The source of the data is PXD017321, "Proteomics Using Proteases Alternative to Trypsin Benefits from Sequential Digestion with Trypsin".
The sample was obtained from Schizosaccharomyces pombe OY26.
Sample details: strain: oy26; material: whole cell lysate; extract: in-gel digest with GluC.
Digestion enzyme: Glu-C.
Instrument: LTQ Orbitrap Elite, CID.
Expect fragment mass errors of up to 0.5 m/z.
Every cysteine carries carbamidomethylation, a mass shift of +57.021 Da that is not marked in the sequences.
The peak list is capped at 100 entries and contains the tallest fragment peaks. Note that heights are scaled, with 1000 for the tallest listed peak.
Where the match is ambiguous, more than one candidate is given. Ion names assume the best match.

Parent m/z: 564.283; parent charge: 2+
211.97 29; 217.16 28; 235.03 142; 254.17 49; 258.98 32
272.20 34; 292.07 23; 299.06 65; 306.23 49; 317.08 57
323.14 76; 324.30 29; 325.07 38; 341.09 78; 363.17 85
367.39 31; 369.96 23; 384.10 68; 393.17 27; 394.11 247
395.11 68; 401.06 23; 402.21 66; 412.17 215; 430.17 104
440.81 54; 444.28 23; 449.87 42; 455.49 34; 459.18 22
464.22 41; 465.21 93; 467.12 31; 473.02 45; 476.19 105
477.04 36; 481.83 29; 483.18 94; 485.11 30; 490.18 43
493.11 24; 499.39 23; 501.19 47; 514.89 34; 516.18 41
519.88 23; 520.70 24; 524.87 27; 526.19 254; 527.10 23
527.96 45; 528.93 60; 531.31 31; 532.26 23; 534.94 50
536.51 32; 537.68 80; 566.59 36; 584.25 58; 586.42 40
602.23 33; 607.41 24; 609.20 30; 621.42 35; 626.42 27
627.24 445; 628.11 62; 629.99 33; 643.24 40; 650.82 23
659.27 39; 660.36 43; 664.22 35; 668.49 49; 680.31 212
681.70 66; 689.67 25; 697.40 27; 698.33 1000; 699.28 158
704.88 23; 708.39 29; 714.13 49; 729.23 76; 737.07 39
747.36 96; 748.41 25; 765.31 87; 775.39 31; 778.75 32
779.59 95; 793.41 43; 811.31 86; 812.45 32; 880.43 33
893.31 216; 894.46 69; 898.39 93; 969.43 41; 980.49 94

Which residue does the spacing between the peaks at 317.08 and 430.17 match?
The gap amounts to 113.09; the matching residue is leucine or isoleucine (L/I) at residue mass 113.08.

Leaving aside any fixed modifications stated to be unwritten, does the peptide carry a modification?
Nope.

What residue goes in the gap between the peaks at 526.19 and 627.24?
The spacing of 101.05 matches threonine (T), whose residue mass is 101.05.

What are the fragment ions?
y2 +SE	235.03
y3 +K	363.17
y4 +Y	526.19
y5 +T	627.24
y6 +A	698.33
y7 +I	811.31
y8 +S	898.39
y9 +A	969.43
b4	317.08
b5 +I	430.17
b6 +A	501.19
b7 +T	602.23
b8 +Y	765.31
b9 +K	893.31
b10 +S	980.49
y5-H2O	609.20
y6-H2O	680.31
y8-H2O	880.43
y9-H2O(2+)	476.19
b3-H2O	211.97
b4-H2O	299.06
b5-H2O	412.17
b6-H2O	483.18
b7-H2O	584.25
b8-H2O	747.36
y4 iso1	527.10
y5 iso1	628.11
y6 iso1	699.28
b8-H2O iso1	748.41
y7 iso1	812.45
b9 iso1	894.46

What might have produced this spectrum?
ASASIATYKSE
Match confidence: very strong, 99%